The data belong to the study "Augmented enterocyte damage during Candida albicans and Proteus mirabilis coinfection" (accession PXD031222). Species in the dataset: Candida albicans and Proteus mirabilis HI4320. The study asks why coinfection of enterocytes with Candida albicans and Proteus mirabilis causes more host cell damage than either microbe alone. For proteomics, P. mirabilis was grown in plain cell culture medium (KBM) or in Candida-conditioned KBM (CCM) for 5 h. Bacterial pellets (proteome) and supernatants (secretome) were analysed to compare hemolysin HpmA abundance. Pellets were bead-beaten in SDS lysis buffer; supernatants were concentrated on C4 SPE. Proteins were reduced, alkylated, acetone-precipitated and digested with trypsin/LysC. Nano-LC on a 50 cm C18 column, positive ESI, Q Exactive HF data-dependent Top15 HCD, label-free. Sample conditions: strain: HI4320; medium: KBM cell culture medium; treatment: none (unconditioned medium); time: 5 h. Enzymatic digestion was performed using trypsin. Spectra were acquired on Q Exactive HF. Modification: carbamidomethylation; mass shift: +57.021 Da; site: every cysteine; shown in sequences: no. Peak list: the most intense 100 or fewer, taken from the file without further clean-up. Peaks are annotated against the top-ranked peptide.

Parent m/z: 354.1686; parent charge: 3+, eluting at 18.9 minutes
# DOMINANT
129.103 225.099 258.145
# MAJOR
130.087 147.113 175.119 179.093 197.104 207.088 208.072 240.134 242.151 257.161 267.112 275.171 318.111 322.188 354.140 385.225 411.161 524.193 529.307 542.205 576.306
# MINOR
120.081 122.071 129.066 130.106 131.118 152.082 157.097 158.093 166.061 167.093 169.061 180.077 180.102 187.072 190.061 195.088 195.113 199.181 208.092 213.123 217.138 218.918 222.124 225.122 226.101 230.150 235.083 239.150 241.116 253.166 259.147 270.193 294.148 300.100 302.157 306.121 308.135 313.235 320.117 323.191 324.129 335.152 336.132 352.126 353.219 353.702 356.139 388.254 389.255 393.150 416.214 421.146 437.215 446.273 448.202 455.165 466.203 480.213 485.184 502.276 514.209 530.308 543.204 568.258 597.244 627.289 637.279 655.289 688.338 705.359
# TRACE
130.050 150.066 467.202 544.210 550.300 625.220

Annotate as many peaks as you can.
y1 +K = 147.11, y2 +Q = 275.17, y3 +L = 388.25, y6 +EGM = 705.36, b3 +MSH = 356.14, b4 +E = 485.18, b5 +G = 542.21, y1-H2O = 129.10, y1-NH3 = 130.09, y2-H2O = 257.16, y2-NH3 = 258.15, y4-NH3 = 502.28, y6-NH3 = 688.34, b5-H2O = 524.19, a5 = 514.21, internal EGM-H2O = 300.10, internal HEG-H2O = 306.12, internal EGM = 318.11, internal HEG = 324.13, internal SHE-H2O = 336.13, internal SHE = 354.14, internal SHEG = 411.16, y1-H2O M+1 = 130.11, y2-NH3 M+1 = 259.15, y3 M+1 = 389.26, b5 M+1 = 543.20, b5 M+2 = 544.21

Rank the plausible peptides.
MSHEGMLQK
Chance of being right: 99%